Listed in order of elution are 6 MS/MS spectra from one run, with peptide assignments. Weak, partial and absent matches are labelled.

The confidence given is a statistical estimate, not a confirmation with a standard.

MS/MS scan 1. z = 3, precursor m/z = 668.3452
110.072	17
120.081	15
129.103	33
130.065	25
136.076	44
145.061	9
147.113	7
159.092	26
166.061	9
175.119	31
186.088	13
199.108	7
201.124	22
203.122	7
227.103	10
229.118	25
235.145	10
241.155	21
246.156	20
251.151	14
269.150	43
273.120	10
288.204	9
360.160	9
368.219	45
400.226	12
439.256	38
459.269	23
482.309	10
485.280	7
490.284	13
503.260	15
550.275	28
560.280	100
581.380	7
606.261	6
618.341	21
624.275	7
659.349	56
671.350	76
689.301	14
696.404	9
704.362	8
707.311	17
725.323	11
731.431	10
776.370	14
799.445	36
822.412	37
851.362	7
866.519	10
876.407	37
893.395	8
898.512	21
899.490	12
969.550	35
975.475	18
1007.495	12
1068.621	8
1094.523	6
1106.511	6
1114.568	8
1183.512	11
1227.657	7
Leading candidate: IHNANPELT(-h2o)DGQIQAMLR
Assignment confidence: 20%
Next best: IHNANPELTD(-h2o)GQIQAMLR (confidence 20%)
These differ only in where the modification sits.
Fragment matches for the first candidate:
175.119  y1
550.275  b5
618.341  y5
110.072  immonium H
251.151  b2
776.370  b7
490.284  y4
731.431  y6
288.204  y2
1114.568  y10
1227.657  y11

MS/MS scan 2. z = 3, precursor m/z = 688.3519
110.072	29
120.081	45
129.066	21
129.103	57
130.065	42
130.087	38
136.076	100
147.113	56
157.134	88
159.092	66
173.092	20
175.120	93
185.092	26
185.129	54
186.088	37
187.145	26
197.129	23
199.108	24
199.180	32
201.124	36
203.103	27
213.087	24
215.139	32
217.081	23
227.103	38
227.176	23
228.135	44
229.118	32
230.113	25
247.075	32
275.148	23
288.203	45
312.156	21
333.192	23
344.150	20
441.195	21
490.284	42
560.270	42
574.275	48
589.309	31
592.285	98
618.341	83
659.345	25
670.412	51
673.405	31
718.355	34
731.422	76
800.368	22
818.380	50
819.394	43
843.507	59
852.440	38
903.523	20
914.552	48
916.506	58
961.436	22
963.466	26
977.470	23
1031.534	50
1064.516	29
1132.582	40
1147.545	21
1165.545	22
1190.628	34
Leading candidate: (ac)-IHNANPELTDGQIQAMLR
Assignment confidence: 85%
Fragment matches:
592.285  b5
175.120  y1
618.341  y5
731.422  y6
916.506  y8
818.380  b7
1031.534  y9
574.275  b10²⁺
288.203  y2
490.284  y4
1132.582  y10
110.072  immonium H
275.148  b2-H2O
800.368  b7-H2O
1147.545  b10

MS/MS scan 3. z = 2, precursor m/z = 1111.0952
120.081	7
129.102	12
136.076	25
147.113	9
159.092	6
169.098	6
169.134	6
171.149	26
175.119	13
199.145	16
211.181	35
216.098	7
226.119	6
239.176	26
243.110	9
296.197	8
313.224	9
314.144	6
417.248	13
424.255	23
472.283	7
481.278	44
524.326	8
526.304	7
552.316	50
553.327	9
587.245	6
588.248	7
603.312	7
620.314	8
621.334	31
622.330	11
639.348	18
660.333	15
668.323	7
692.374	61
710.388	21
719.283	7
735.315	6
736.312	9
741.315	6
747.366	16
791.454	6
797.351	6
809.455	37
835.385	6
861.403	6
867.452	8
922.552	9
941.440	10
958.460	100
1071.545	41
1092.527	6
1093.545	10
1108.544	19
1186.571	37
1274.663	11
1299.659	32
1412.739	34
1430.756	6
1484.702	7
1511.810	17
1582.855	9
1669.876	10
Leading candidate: (+26)-LVGQGASAVLLDLPNSGGEAQAK
Assignment confidence: 90%
Fragment matches:
958.460  y10
692.374  b8-H2O
552.316  b6
481.278  b5
1071.545  y11
1186.571  y12
809.455  b9
211.181  a2
1412.739  y14
1299.659  y13
621.334  b7-H2O
239.176  b2
424.255  b4
710.388  b8
639.348  b7
1511.810  y15
747.366  y8
660.333  y7
417.248  y4
129.102  y1-H2O
1669.876  y17
941.440  y10-NH3
147.113  y1
1582.855  y16
243.110  int GQG
296.197  b3
603.312  y6
216.098  int GAS
861.403  y9
314.144  int GQGA

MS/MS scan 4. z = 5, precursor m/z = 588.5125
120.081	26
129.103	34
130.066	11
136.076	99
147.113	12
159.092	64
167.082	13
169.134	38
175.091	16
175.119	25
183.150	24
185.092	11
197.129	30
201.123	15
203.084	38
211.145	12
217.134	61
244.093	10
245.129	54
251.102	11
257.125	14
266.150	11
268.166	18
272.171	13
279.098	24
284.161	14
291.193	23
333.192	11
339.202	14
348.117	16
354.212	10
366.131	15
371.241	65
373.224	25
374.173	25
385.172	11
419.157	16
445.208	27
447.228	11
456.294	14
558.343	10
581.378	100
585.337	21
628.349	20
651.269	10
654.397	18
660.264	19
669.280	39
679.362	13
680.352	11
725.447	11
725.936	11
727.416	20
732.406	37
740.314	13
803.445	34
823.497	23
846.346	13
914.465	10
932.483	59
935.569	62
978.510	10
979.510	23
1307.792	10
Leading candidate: MAVDQDWPSVYPVAAPFKPSAVPLPVR with an M+1 precursor
Assignment confidence: 90%
Fragment matches:
581.378  y5
136.076  immonium Y
371.241  y3
159.092  immonium W
935.569  y9
203.084  b2
120.081  immonium F
175.119  y1
373.224  int PFK
291.193  y5²⁺
823.497  y16²⁺
628.349  int PFKPSA
660.264  b6
268.166  int PVA
654.397  y12²⁺
175.091  a2
284.161  int PSV
339.202  int PVAA
846.346  b7
447.228  int PSVY
266.150  int PSV-H2O
1307.792  y12
354.212  y3-NH3

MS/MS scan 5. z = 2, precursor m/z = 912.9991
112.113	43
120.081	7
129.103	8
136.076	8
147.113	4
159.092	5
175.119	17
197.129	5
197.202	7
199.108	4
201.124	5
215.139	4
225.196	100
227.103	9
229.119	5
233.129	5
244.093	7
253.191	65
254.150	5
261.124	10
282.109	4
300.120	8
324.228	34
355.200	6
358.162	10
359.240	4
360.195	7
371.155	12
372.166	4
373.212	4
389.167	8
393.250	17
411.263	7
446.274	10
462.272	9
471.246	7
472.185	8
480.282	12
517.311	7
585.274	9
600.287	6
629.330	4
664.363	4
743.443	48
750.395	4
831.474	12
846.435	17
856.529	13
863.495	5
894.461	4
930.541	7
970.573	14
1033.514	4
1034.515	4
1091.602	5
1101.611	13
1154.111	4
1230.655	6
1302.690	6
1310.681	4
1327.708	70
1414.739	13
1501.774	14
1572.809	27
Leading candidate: (+26)-IIASSPEMNLPTVSALR
Assignment confidence: 80%
Fragment matches:
225.196  a2
1327.708  y12
253.191  b2
743.443  y7
112.113  a1
324.228  b3
1572.809  y15
175.119  y1
393.250  b4-H2O
970.573  y9
1501.774  y14
1101.611  y10
1414.739  y13
856.529  y8
480.282  b5-H2O
446.274  y4
227.103  int PE
585.274  int PEMNL
472.185  int PEMN
411.263  b4
1230.655  y11
201.124  int TV
664.363  y12²⁺
1310.681  y12-NH3
359.240  y3
199.108  int PT

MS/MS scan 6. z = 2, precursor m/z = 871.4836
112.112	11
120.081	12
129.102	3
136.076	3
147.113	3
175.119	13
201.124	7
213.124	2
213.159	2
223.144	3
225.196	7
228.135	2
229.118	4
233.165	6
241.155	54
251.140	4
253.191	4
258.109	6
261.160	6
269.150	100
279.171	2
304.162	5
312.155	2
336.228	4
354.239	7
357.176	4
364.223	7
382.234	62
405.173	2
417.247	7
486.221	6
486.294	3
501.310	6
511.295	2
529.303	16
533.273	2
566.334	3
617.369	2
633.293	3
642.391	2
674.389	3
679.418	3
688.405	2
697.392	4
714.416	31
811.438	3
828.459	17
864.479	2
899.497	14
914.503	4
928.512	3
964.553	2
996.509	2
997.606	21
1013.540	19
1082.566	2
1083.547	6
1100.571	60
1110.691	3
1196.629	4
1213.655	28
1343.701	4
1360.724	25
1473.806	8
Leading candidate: (+26)-ELLFLSNANPSLLER
Assignment confidence: 85%
Fragment matches:
269.150  b2
382.234  b3
1100.571  y10
241.155  a2
714.416  y6
1213.655  y11
1360.724  y12
1013.540  y9
828.459  y7
529.303  b4
899.497  y8
175.119  y1
120.081  immonium F
1473.806  y13
354.239  a3
201.124  int LS
364.223  b3-H2O
417.247  y3
233.165  int LF-CO
501.310  a4
261.160  int LF
1083.547  y10-NH3
304.162  y2
914.503  b8
1196.629  y11-NH3
697.392  y6-NH3
251.140  b2-H2O
1343.701  y12-NH3
811.438  y7-NH3
511.295  b4-H2O
617.369  y5
996.509  y9-NH3
642.391  b5
1082.566  y10-H2O

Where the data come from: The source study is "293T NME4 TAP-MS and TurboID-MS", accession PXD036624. Species: Homo sapiens. Sample conditions: strain: HEK293T; material: cells; treatment: bait: NME4. Enzyme: trypsin. These are HCD spectra acquired on Q Exactive HF.